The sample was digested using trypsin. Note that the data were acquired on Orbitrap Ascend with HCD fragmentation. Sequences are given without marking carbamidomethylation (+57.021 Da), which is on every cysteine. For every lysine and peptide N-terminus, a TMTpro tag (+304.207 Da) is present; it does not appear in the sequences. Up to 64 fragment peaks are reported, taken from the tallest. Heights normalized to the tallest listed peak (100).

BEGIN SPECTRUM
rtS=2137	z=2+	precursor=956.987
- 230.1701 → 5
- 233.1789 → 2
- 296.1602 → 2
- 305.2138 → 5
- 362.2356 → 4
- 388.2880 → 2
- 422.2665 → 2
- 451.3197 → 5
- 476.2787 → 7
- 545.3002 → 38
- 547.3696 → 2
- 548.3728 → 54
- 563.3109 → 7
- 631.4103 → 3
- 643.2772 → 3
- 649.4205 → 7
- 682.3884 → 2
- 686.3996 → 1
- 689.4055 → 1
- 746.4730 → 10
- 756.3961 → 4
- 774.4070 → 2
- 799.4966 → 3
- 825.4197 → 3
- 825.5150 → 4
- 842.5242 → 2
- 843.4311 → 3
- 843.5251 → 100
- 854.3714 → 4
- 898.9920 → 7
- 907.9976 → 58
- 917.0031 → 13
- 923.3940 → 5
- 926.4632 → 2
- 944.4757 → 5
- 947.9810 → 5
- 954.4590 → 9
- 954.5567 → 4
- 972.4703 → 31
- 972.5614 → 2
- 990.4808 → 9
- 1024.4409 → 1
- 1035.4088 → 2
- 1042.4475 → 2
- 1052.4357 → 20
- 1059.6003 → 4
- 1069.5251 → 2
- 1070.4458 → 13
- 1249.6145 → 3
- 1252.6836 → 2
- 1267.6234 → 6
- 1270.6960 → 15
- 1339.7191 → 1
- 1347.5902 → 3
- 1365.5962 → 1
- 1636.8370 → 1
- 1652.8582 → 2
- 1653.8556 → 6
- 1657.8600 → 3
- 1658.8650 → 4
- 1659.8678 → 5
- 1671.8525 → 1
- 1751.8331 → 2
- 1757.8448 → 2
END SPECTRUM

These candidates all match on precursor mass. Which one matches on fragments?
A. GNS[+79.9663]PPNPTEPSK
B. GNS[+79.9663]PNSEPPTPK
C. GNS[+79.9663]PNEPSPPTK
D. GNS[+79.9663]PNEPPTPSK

B, GNS[+79.9663]PNSEPPTPK. Tally of matched b and y ions: 5 for A, 14 for B, 9 for C and 7 for D.

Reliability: very high, 99%
Fragment matches:
  843.5251 y5
  907.9976 p-H3PO4 2+
  548.3728 y2
  545.3002 b3-H3PO4
  972.4703 b7-H3PO4
  1052.4357 b7-H2O
  1270.6960 y9
  1070.4458 b7
  746.4730 y4
  476.2787 b2
  649.4205 y3
  1267.6234 b10-H3PO4
  947.9810 p-H2O 2+
  923.3940 b6-H2O
  305.2138 tag ion
  451.3197 y1
  756.3961 b5-H3PO4
  954.5567 y6-H2O
  825.5150 y5-H2O
  854.3714 b5
  362.2356 b1
  1059.6003 y7
  843.4311 b6-H3PO4
  1347.5902 b10-H2O
  643.2772 b3
  631.4103 y3-H2O
  296.1602 PPT internal
  1252.6836 y9-H2O
  1042.4475 a7
  972.5614 y6
  1069.5251 b8-H3PO4
  1339.7191 y10-H3PO4
  1365.5962 b10